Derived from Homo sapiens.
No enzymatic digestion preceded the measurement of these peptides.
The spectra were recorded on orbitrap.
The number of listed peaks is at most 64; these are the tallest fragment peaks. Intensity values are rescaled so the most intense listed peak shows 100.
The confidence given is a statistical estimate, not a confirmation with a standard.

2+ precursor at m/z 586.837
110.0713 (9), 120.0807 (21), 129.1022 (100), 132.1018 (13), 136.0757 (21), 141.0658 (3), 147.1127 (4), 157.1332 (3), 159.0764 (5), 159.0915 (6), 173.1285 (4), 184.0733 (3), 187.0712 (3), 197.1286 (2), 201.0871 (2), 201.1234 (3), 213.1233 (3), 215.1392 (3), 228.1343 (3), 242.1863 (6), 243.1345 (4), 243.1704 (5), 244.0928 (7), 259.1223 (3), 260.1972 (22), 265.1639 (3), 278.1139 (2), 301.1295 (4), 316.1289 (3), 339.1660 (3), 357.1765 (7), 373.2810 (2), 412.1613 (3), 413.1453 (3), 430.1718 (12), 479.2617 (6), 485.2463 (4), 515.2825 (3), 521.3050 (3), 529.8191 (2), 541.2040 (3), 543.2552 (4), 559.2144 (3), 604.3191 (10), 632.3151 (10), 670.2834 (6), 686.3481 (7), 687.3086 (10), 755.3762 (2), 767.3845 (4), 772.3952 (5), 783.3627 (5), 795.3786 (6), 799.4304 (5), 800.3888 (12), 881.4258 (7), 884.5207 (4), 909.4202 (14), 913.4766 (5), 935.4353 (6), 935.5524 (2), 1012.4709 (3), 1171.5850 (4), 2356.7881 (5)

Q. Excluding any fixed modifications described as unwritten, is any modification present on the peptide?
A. Nope.

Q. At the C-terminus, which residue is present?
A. L/I, that is, leucine or isoleucine.

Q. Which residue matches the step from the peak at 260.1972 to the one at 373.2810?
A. The spacing comes out at 113.0838. That corresponds to leucine or isoleucine (L/I), residue mass 113.0841.

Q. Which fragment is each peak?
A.
132.1018 → y1
260.1972 → y2
373.2810 → y3
687.3086 → b5
800.3888 → b6
913.4766 → b7
242.1863 → y2-H2O
243.1704 → y2-NH3
670.2834 → b5-NH3
783.3627 → b6-NH3
772.3952 → a6
159.0915 → immonium W

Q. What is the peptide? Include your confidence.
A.
1. KEWNELIKL | very high, 99%

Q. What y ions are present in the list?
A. y1, y2 and y3.

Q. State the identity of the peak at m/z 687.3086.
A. Assignment for m/z 687.3086: b5, i.e. the first 5 residues (KEWNE), charge 1+.